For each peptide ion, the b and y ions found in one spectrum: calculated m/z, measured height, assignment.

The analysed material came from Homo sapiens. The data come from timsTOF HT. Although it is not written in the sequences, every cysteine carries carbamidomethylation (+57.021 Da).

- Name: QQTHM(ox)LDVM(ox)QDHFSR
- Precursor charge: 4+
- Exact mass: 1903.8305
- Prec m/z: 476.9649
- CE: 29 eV
409.2194   82 <y3>
495.2310   100 <b4>
546.2783   69 <y4>
661.3052   44 <y5>
789.3638   46 <y6>
936.3992   36 <y7>

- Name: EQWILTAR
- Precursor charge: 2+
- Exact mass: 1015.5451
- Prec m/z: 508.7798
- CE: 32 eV
246.1561   53 <y2>
444.1878   38 <b3>
460.2878   94 <y4>
573.3719   30 <y5>
759.4512   100 <y6>
887.5098   85 <y7>

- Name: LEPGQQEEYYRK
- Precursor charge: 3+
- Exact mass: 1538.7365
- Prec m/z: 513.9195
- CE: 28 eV
466.2773   13 <y3>
508.2458   24 <y7 2+>
572.2751   22 <y8 2+>
600.7858   35 <y9 2+>
649.3122   100 <y10 2+>
758.3832   19 <y5>
887.4258   14 <y6>
1015.4843   23 <y7>
1200.5643   14 <y9>

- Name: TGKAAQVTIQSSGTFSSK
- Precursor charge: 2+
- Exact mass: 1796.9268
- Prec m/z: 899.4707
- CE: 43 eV
287.1714   55 <b3>
321.1768   32 <y3>
429.2456   85 <b5>
557.3042   75 <b6>
626.3144   92 <y6>
656.3726   41 <b7>
713.3464   43 <y7>
757.4203   63 <b8>
800.3785   59 <y8>
870.5043   100 <b9>
928.4371   55 <y9>
998.5629   34 <b10>
1041.5211   72 <y10>
1142.5688   48 <y11>
1369.6958   45 <y13>
1440.7329   28 <y14>
1564.7965   43 <b16>

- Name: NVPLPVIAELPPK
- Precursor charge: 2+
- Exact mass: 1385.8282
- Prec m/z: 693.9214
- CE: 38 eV
214.1186   3 <b2>
244.1656   10 <y2>
311.1714   8 <b3>
341.2183   54 <y3>
424.2554   3 <b4>
454.3024   9 <y4>
521.3082   1 <b5>
583.3450   7 <y5>
620.3766   1 <b6>
654.3821   26 <y6>
733.4607   1 <b7>
767.4662   30 <y7>
804.4978   1 <b8>
866.5346   11 <y8>
933.5404   1 <b9>
963.5873   100 <y9>
1046.6245   1 <b10>
1076.6714   7 <y10>
1173.7241   30 <y11>
1272.7926   1 <y12>

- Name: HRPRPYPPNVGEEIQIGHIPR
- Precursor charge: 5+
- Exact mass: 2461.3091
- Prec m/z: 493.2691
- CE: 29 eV
385.2558   61 <y3>
404.2223   61 <b6 2+>
501.2750   86 <b8 2+>
531.8063   100 <y9 2+>
558.2965   82 <b9 2+>
579.3362   49 <y5>
596.3276   68 <y10 2+>
607.8307   48 <b10 2+>
692.4202   55 <y6>
765.3840   65 <b13 2+>
820.4788   46 <y7>
933.5629   64 <y8>

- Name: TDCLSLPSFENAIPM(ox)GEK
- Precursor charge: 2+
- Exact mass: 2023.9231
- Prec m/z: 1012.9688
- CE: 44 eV
333.1768   43 <y3>
377.1125   97 <b3>
490.1966   29 <b4>
577.2286   24 <b5>
577.2650   100 <y5>
690.3127   56 <b6>
690.3491   37 <y6>
761.3862   31 <y7>
875.4291   29 <y8>
1004.4717   31 <y9>
1150.5085   31 <b10>
1335.5885   22 <b12>
1335.6249   47 <y12>
1448.6726   24 <b13>
1535.7410   42 <y14>

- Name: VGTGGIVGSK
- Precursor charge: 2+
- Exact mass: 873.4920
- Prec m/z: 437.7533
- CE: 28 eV
234.1448   13 <y2>
258.1448   12 <b3>
291.1663   31 <y3>
372.1878   11 <b5>
390.2347   43 <y4>
485.2718   7 <b6>
503.3188   6 <y5>
560.3402   8 <y6>
617.3617   67 <y7>
718.4094   21 <y8>
728.3937   10 <b9>
775.4308   100 <y9>

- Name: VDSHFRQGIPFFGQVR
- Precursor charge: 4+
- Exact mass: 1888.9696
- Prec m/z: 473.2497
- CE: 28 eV
371.6852   54 <b6 2+>
402.2459   23 <y3>
435.7145   60 <b7 2+>
439.1936   52 <b4>
459.2674   35 <y4>
464.2252   100 <b8 2+>
520.7672   79 <b9 2+>
569.2936   64 <b10 2+>
606.3358   34 <y5>
742.3631   26 <b6>
753.4042   29 <y6>
850.4570   81 <y7>
927.4431   52 <b8>
1040.5272   28 <b9>

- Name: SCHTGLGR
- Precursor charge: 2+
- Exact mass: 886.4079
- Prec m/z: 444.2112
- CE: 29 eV
232.1404   4 <y2>
248.0699   3 <b2>
345.2245   5 <y3>
385.1289   16 <b3>
402.2459   39 <y4>
486.1765   5 <b4>
503.2936   100 <y5>
543.1980   2 <b5>
640.3525   75 <y6>
656.2820   3 <b6>
713.3035   2 <b7>
800.3832   3 <y7>

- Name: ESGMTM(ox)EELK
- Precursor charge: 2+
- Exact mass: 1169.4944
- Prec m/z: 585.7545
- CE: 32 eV
274.1034   45 <b3>
389.2395   63 <y3>
518.2820   55 <y4>
665.3174   36 <y5>
766.3651   51 <y6>
782.2695   100 <b7>
897.4056   36 <y7>
954.4271   47 <y8>